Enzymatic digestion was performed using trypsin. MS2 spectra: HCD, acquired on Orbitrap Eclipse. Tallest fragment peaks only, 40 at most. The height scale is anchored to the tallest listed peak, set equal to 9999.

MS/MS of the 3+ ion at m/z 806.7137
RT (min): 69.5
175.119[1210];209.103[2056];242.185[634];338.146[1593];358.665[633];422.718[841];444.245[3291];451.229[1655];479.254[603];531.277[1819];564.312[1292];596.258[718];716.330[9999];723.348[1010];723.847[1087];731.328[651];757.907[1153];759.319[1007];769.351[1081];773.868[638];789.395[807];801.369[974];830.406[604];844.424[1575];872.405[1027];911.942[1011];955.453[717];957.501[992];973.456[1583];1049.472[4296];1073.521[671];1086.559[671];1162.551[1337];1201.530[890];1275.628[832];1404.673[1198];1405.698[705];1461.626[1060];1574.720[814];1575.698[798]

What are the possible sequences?
- IC[+57.0215]ANHYITPMMELKPNAGSDR, probability 0.99

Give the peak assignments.
y1	175.12
internal-LK	242.19
y7++	358.67
y8++	422.72
y9++	479.25
b5	596.26
y7	716.33
y13++	723.35
y13++ isotope	723.85
b12++	731.33
b6	759.32
y14++	773.87
y15++	830.41
y8	844.42
b7	872.41
y16++	911.94
b8-H2O	955.45
y9	957.50
b8	973.46
y10	1086.56
b10	1201.53
b12	1461.63
b13	1574.72
Probable co-eluting peptide: AHEILPDLVC[+57.0215]C[+57.0215]SAK, 2+, precursor 806.89. Ions: b2 209.10, b3 338.15, b4 451.23, b5 564.31, y9 1049.47, y10 1162.55, y12 1404.67